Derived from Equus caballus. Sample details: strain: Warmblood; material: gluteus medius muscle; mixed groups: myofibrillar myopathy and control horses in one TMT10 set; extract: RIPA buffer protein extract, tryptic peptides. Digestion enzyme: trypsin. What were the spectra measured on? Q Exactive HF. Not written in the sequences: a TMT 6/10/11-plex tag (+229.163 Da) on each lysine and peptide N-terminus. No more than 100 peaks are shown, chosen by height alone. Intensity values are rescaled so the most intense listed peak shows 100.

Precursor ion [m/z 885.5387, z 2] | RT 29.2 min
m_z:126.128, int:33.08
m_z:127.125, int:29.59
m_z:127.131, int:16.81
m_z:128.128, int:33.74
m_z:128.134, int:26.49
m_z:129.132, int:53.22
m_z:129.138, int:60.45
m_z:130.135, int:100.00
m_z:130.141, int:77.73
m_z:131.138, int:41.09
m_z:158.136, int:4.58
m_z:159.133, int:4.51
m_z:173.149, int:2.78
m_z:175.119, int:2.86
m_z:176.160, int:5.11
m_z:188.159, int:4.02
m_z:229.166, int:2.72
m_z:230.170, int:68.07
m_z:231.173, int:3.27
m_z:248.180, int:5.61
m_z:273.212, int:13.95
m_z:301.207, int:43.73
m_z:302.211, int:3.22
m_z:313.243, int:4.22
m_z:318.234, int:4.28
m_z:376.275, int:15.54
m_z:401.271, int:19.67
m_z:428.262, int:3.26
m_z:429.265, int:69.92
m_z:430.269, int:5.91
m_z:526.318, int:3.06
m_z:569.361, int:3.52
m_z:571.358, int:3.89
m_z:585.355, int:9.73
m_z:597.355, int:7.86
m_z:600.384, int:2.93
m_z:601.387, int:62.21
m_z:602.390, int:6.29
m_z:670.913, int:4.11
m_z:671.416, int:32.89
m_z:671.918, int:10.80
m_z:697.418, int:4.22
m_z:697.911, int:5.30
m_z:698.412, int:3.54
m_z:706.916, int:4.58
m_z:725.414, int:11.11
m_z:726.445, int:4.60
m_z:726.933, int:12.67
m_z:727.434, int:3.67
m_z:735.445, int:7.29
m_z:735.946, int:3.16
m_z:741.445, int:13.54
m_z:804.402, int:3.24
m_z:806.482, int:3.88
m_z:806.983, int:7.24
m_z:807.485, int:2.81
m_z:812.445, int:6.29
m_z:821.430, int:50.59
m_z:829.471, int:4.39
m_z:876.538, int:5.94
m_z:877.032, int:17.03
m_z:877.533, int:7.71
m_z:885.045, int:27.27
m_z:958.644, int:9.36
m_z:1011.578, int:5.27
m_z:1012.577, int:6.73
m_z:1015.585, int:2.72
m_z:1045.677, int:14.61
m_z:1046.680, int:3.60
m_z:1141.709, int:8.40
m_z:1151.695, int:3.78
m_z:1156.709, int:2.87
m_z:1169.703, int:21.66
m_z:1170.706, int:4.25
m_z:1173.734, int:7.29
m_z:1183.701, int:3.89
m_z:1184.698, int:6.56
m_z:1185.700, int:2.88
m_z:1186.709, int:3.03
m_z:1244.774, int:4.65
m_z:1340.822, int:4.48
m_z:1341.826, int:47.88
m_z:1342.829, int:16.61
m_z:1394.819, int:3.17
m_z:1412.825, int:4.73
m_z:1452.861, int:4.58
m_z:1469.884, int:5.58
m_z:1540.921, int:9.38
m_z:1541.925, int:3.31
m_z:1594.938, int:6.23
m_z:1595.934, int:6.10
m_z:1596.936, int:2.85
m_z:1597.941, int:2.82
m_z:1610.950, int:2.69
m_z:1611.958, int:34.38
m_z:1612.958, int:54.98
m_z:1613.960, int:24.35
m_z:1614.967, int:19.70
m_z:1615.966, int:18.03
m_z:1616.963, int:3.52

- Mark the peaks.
  126.128 tag reporter; 127.125 tag reporter; 127.131 tag reporter; 128.128 tag reporter; 128.134 tag reporter; 129.132 tag reporter; 129.138 tag reporter; 130.135 tag reporter; 130.141 tag reporter; 131.138 tag reporter; 230.170 cleaved tag; 231.173 cleaved tag iso1; 273.212 a1; 301.207 b1; 302.211 b1 iso1; 376.275 y1; 401.271 a2; 429.265 b2; 430.269 b2 iso1; 526.318 b3; 569.361 a4; 585.355 b7++; 597.355 b4; 601.387 y3; 602.390 y3 iso1; 671.416 y8++; 671.918 y8++ iso1; 697.418 a5; 697.911 b9++; 698.412 b9++ iso1; 725.414 b5; 726.445 y9-H2O++; 726.933 y9-NH3++; 727.434 y9-NH3++ iso1; 735.445 y9++; 735.946 y9++ iso1; 741.445 PAQSK internal; 812.445 b6; 876.538 parent-H2O++; 877.032 parent-NH3++; 877.533 parent-NH3++ iso1; 958.644 y4; 1045.677 y5; 1046.680 y5 iso1; 1141.709 a7; 1151.695 b7-H2O; 1156.709 y6-NH3; 1169.703 b7; 1170.706 b7 iso1; 1173.734 y6; 1244.774 y7; 1341.826 y8; 1342.829 y8 iso1; 1394.819 b9; 1452.861 y9-NH3; 1469.884 y9

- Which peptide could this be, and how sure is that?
  AQPAQSKPQK
Confidence in the match: 99%
Alternative assignments: n/a